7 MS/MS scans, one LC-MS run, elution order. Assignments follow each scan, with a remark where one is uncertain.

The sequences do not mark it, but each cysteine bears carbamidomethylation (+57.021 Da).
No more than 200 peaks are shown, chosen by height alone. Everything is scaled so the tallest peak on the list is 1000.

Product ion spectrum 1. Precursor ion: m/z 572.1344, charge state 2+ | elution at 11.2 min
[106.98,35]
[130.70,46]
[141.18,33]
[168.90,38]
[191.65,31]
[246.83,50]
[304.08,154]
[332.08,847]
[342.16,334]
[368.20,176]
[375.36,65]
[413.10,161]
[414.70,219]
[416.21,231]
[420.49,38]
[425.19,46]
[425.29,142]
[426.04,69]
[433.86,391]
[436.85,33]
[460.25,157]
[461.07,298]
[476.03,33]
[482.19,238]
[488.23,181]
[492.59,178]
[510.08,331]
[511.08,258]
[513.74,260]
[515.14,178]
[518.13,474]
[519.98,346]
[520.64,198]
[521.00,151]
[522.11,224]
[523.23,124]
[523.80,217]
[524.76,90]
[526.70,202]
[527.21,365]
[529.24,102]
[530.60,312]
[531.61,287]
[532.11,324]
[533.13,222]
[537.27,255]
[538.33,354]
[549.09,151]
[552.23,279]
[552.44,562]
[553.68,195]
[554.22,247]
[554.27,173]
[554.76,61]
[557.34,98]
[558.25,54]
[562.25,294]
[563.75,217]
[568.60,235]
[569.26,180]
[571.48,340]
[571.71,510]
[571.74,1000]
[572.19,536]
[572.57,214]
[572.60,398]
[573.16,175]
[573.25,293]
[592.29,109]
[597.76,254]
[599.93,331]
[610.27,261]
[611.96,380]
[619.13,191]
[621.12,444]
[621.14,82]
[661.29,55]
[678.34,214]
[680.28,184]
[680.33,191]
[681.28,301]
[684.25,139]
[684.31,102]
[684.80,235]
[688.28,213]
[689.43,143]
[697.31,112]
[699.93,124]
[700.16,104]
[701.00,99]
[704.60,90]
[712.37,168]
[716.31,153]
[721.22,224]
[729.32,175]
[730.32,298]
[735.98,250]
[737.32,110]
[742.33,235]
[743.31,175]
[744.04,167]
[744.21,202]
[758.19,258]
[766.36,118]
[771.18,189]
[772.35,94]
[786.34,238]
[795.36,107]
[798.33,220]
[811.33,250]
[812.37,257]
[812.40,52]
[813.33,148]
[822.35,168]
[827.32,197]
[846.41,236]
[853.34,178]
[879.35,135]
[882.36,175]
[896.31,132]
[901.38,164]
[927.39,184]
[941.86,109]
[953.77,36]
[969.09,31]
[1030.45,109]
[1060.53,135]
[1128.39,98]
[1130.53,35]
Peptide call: not identified

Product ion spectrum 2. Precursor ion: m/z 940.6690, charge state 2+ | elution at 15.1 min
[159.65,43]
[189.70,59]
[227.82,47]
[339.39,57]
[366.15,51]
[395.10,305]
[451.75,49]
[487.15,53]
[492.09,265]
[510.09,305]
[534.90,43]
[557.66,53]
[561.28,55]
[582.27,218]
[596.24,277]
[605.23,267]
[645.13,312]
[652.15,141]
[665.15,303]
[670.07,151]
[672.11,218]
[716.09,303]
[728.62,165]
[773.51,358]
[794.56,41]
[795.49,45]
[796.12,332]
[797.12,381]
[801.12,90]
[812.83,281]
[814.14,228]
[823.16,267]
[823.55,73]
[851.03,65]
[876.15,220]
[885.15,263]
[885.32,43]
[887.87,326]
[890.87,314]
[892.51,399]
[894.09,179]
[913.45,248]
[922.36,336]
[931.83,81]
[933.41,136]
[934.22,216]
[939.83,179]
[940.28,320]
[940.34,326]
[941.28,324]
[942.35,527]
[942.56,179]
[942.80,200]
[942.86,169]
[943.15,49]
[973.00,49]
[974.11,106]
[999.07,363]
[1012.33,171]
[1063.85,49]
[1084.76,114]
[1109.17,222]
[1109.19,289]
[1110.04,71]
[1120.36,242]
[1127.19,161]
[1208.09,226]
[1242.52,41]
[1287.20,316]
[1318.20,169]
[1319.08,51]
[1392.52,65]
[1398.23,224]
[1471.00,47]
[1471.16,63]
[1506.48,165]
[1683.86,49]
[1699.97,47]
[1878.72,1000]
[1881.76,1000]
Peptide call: no confident match

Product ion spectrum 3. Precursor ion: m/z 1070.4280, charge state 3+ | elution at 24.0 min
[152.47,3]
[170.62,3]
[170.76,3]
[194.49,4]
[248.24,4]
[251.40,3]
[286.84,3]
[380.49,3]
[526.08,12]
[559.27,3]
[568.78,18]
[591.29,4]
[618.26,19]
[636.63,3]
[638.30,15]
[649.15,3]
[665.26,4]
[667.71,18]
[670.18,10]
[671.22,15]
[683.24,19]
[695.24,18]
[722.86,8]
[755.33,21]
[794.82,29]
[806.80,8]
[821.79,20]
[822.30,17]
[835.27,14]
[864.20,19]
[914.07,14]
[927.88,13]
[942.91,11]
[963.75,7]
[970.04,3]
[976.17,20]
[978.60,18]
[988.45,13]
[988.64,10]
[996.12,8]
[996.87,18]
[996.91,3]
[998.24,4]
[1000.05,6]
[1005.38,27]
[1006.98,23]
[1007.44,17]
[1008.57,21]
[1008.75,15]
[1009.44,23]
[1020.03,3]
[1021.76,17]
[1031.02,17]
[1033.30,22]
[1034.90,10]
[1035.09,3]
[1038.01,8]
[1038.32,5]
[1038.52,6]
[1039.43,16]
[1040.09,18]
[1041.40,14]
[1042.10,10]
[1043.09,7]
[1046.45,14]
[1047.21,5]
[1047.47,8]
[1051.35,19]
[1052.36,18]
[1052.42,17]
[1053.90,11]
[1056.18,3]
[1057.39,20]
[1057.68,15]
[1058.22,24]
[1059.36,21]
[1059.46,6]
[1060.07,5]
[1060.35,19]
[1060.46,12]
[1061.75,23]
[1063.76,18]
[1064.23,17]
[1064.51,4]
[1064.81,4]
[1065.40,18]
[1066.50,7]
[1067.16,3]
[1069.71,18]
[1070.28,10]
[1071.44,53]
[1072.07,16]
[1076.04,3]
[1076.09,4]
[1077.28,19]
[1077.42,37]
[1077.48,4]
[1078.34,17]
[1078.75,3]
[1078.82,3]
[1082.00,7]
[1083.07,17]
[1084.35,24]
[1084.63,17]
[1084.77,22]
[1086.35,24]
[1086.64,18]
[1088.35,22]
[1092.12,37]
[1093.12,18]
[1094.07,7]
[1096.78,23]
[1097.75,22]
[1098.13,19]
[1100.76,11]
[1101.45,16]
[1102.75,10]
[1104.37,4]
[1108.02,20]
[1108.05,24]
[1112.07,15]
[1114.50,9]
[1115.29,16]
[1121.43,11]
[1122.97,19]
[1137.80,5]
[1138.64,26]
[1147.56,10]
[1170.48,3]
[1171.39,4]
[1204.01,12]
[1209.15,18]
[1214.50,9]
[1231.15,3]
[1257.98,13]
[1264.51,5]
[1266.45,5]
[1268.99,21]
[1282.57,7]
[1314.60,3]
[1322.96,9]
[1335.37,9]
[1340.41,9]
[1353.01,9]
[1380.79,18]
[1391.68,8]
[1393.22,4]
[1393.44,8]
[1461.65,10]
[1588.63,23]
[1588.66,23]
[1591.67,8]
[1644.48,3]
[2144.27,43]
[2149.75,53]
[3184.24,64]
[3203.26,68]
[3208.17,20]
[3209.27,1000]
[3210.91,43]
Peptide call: unidentified

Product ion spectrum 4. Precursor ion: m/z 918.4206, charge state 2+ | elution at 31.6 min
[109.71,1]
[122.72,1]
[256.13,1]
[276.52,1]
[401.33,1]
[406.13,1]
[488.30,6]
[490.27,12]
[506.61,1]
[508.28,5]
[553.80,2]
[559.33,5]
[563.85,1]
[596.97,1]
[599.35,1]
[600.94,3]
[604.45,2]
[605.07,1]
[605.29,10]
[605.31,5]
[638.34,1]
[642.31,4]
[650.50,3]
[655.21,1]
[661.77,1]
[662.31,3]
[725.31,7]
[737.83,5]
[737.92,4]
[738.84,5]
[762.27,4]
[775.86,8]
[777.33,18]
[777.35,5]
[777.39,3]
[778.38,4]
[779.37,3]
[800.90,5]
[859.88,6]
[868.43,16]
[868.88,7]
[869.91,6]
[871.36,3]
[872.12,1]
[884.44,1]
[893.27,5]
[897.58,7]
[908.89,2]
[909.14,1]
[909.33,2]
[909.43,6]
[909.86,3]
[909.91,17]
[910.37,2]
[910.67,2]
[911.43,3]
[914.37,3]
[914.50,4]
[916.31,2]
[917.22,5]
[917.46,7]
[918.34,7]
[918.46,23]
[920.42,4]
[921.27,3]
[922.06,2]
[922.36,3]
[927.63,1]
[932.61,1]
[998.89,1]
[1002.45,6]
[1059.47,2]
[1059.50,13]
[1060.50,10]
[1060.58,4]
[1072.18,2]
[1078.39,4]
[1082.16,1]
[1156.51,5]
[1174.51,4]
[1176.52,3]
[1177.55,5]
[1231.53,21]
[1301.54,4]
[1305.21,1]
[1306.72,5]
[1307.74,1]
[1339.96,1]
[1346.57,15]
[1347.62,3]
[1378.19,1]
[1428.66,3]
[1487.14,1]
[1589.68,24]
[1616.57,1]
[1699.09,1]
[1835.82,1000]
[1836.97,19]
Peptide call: no reliable match

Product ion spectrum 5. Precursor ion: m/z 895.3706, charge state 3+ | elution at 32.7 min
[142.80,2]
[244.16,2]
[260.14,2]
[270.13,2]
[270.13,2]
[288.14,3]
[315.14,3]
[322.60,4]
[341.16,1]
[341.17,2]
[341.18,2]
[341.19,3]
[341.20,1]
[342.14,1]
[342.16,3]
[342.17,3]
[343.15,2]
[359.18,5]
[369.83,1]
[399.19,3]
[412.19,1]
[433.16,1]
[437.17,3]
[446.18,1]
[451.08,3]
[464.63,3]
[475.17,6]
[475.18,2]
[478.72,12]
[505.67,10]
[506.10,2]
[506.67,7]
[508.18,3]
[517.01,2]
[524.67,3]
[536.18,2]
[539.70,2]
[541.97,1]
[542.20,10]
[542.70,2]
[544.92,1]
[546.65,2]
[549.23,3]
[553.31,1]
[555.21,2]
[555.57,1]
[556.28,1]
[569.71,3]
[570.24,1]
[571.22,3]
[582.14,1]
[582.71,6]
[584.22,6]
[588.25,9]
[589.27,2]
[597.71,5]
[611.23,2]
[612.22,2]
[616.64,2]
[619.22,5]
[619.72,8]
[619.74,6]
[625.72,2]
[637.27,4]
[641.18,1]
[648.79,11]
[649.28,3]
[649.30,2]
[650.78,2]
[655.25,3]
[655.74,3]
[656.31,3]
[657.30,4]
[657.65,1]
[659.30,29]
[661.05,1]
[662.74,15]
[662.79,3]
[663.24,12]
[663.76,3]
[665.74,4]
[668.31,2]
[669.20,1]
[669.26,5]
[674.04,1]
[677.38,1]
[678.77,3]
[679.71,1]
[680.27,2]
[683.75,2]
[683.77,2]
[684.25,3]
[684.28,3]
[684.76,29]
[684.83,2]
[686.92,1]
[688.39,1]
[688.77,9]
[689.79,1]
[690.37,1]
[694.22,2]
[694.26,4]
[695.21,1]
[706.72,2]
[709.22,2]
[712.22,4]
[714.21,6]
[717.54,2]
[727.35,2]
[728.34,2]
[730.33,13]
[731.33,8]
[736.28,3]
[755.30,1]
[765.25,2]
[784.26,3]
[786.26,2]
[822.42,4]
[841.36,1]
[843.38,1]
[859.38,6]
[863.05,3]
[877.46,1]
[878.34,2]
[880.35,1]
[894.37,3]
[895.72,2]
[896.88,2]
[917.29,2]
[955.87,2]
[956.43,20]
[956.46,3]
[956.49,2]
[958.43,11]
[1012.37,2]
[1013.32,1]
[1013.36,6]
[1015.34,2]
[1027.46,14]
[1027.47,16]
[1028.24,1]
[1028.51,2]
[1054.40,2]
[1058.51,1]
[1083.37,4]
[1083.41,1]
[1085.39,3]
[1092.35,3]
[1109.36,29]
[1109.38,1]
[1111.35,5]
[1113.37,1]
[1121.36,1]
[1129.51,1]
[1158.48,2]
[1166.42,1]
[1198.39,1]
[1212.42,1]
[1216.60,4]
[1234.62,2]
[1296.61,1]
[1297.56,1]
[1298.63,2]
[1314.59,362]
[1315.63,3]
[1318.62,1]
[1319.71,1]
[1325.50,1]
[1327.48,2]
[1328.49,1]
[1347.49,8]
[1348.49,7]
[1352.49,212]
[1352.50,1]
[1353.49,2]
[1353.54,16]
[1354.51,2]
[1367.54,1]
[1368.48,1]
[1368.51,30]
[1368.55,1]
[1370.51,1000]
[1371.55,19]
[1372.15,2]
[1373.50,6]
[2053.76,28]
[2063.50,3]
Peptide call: no peptide assigned

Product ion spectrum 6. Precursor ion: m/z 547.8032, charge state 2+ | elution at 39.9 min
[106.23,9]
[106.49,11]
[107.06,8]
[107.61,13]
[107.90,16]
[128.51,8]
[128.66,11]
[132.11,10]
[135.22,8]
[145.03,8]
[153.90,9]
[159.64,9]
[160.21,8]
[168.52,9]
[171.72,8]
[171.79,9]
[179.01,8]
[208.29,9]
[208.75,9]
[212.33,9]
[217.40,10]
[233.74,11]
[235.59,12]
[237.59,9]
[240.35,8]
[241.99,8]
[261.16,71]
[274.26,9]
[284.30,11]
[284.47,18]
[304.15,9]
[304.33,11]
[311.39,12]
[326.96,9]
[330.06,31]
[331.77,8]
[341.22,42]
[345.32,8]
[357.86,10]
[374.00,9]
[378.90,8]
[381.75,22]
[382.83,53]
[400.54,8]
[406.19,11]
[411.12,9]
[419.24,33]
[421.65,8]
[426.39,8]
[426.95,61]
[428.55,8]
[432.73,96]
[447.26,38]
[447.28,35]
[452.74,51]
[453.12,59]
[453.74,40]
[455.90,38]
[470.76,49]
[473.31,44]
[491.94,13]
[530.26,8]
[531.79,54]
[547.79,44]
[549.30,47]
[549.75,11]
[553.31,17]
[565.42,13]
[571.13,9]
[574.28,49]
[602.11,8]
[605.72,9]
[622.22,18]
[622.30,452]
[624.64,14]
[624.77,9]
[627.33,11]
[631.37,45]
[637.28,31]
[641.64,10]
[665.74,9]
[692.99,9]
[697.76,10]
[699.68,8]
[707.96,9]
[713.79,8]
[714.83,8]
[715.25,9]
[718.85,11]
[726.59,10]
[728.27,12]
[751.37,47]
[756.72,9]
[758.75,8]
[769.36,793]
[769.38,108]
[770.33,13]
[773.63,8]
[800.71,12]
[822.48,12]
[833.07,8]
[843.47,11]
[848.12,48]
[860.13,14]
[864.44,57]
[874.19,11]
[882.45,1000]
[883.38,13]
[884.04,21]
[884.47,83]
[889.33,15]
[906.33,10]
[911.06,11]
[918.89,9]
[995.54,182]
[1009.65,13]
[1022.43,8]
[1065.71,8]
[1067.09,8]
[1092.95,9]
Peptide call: VLIFSQMTR
Confidence in the match: 70%
Other contenders: nothing close
Ion assignments:
- b(4), 473.31
- y(5), 622.30
- y(6), 769.36
- y(7)-H2O, 864.44
- y(7), 882.45
- y(8), 995.54

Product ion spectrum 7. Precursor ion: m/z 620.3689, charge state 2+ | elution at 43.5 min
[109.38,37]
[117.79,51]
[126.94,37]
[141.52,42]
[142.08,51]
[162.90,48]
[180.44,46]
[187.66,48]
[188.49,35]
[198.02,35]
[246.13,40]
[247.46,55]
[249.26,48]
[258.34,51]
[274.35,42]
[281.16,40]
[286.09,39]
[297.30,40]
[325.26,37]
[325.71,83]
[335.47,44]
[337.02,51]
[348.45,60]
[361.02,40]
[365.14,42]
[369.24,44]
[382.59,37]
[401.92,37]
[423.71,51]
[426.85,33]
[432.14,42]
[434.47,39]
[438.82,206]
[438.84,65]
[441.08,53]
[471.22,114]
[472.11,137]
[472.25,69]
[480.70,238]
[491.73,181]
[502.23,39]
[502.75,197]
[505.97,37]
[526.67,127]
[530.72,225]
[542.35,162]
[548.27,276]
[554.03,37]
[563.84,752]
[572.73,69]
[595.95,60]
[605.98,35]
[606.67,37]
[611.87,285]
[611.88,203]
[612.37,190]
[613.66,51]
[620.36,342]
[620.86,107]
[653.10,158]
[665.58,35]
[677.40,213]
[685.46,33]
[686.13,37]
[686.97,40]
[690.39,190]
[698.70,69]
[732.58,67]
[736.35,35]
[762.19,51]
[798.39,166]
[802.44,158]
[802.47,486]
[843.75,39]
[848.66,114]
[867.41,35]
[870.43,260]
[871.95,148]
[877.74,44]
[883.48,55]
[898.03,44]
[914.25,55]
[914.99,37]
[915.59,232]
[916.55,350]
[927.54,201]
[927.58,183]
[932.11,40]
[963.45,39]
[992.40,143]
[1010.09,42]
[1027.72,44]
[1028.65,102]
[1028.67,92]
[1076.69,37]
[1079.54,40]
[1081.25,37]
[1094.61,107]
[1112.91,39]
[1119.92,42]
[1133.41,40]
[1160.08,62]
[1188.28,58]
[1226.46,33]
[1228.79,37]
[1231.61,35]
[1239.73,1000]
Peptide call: not identified

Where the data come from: The sample under study is from Homo sapiens. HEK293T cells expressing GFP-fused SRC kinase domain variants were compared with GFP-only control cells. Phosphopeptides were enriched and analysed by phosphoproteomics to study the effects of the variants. The sample: strain: HEK293T; material: cell lysate; extract: TiO2 phosphopeptide enrichment. Proteolysis: trypsin.